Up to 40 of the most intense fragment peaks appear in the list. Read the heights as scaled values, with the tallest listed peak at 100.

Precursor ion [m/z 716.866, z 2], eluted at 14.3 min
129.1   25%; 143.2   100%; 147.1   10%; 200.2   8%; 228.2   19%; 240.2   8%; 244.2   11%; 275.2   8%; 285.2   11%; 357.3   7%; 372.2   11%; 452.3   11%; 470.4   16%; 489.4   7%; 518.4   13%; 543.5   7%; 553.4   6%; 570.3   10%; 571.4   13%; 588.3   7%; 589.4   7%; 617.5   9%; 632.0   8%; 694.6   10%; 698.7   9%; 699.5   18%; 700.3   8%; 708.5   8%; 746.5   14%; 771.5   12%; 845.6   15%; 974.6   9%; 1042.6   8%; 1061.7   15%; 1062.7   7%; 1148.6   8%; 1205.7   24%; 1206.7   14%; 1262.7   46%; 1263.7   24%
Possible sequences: {"[Carbamidomethyl]-IGGSSEVEVNEKK": "85%", "another sequence or form": "15%"}
Explained intensity: 71% | Backbone bonds with an ion: 11 of 12 | Protein: Heat shock protein 60 (A0A913XXE1) | Neutral mass: 1431.717 Da
Explained peaks:
147.1	y1
275.2	y2
518.4	y4
617.5	y5
746.5	y6
845.6	y7
974.6	y8
1061.7	y9
1148.6	y10
1205.7	y11
1262.7	y12
632.0	y12²⁺
228.2	b2
285.2	b3
372.2	b4
588.3	b6
129.1	y1-H2O
570.3	b6-H2O
143.2	a1
200.2	a2
1062.7	y9 M+1
1206.7	y11 M+1
1263.7	y12 M+1

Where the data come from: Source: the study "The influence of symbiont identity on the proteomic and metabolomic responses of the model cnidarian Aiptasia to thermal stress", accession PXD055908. This one is from Exaiptasia diaphana. Recorded for this sample: material: host tissue fraction (symbionts removed). The proteins were cleaved with trypsin. Mass spectrometer Orbitrap Fusion Lumos, fragmentation HCD. Fragment tolerance: 0.5 m/z.